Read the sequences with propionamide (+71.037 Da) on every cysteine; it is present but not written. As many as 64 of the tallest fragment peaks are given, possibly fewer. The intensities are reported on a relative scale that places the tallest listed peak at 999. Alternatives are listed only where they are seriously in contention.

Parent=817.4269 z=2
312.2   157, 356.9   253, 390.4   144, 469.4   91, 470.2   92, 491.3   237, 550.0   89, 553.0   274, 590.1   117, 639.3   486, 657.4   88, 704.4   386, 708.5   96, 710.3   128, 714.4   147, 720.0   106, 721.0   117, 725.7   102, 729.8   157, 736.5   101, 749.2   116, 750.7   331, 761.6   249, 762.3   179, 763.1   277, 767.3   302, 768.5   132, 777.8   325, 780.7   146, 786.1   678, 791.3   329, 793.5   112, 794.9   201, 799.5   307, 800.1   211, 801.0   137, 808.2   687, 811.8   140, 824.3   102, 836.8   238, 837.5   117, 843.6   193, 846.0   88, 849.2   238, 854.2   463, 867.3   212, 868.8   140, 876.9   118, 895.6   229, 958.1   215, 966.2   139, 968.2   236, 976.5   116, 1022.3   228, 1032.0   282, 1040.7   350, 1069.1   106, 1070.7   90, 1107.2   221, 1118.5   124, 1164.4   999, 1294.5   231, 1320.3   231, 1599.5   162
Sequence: IINEPTAASLAYGADK (90%)
Mods: none | Elemental formula: C72H116N18O25 | Backbone bonds with an ion: 5 of 15 | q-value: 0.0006 | From protein: Chaperone protein DnaK (dnaK, A0ABQ0E4B6) | Residues: 167-182 | Species: Desulfovibrio falkowii
Matched peaks: {"b4": 470.2, "b5-NH3": 550.0, "y5": 553.0, "y14++": 704.4, "p-H2O++": 808.2, "y8": 824.3, "y10": 966.2, "y12": 1164.4}

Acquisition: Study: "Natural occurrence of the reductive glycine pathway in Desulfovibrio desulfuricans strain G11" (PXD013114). The material is from Desulfovibrio falkowii. Tests whether Desulfovibrio desulfuricans strain G11 fixes CO2 through the reductive glycine pathway. Label-free proteomes of cells grown autotrophically (H2/CO2/sulphate) were compared with cells grown heterotrophically with added acetate (acetate/H2/CO2/sulphate), in biological replicates; only two heterotrophic runs are in this set. Sample conditions: strain: G11 (DSM 7057); material: cells; medium: heterotrophic (acetate/H2/CO2/sulphate); time: late exponential phase. The digesting enzyme was trypsin. Run on LTQ Orbitrap, fragmented with CID. MS2 resolution: low (0.5 m/z tolerance).